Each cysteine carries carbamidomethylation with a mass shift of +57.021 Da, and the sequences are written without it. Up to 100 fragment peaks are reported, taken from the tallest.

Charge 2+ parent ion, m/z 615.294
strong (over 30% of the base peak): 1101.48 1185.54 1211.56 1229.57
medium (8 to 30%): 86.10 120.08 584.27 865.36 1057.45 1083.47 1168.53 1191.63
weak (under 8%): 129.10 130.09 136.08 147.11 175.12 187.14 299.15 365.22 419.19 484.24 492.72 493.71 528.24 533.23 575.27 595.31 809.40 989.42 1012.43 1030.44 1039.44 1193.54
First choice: no peptide assigned
Measured neutral mass: 1228.573 Da

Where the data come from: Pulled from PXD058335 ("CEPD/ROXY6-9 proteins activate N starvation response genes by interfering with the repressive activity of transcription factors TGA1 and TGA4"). The sample comes from Arabidopsis thaliana. Digestion enzyme: trypsin. Mass spectrometer: Q Exactive HF. Charge deconvolution was applied to those fragments whose charge was readable.